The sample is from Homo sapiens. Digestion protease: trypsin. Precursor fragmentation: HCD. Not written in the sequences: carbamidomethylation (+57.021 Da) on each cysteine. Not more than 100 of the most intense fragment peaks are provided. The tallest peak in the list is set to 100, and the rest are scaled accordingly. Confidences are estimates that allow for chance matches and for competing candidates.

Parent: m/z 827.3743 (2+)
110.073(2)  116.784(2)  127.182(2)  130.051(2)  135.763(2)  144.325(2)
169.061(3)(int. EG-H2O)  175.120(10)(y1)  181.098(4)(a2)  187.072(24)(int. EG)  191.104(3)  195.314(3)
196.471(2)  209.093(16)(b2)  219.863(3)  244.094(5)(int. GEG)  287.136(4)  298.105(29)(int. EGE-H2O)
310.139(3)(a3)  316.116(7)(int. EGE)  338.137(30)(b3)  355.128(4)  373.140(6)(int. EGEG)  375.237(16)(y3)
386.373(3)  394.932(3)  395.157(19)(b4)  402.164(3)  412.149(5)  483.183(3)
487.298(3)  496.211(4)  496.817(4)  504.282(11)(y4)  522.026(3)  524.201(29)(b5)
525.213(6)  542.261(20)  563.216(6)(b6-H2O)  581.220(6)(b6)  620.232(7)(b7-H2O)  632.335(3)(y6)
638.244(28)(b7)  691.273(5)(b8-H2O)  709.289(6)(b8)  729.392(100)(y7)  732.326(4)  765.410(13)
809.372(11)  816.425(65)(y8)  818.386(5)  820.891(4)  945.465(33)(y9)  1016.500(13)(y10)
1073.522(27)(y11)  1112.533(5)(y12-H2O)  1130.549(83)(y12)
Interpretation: [Gln->pyro-Glu]-QPEGEGGAESPGAESLR - 0.99
Modified residues: cyclisation to pyroglutamate on the N-terminus
Molecular formula: C67H104N20O29
From protein: Transmembrane protein 79 (TMEM79, Q9BSE2)
Organism: Homo sapiens
Residues the ladder does not order: Q1-P2, G12-A13, S15-L16